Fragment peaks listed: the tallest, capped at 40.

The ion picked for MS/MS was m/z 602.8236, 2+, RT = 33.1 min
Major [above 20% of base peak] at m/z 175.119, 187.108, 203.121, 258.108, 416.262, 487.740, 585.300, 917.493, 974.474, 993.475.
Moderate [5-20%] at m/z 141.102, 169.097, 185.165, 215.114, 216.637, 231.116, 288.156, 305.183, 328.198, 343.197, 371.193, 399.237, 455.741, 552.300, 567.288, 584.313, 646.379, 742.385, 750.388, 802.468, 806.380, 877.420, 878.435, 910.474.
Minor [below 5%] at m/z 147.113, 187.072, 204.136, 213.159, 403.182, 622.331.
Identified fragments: 147.113: y1+ +K | 204.136: y2+ +G | 305.183: y3+ +T | 646.379: y6+ +VEI | 802.468: y8+ +GV | 917.493: y9+ +D | 552.300: y10++ +K(+58.01) | 288.156: b2+ +TK(+58.01) | 403.182: b3+ +D | 187.108: y2-NH3+
Leading candidate: TK(+58.01)DGVVEITGK
P(correct): 0.75
Close rivals: none
Measured neutral mass: 1203.633 Da

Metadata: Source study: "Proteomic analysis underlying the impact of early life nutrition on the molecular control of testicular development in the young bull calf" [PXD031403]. Organism(s): Bos taurus. Recorded for this sample: material: testes parenchyma. Digestion enzyme: trypsin. Measured on Q Exactive (HCD).